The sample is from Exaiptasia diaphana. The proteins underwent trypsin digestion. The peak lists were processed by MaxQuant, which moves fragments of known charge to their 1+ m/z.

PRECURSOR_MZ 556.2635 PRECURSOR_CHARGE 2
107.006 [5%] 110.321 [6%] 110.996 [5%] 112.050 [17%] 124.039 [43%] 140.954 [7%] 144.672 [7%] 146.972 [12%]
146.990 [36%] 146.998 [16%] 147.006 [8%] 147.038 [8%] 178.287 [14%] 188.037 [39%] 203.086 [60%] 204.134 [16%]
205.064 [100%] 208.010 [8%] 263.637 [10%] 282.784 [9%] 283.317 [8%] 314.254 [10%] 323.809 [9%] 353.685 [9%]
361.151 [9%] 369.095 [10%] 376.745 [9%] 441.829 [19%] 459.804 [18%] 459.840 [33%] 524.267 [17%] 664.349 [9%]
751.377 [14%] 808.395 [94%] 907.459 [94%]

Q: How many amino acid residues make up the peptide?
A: Length: 11 residues.

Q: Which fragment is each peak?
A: 204.134 = y2 +GK, 664.349 = y6, 751.377 = y7 +S, 808.395 = y8 +G, 907.459 = y9 +V, 205.064 = b2 +GM[+15.9949], 361.151 = b4 +VG, 524.267 = p-CH4SO²⁺

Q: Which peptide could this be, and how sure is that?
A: GM[+15.9949]VGSQGFQGK 0.99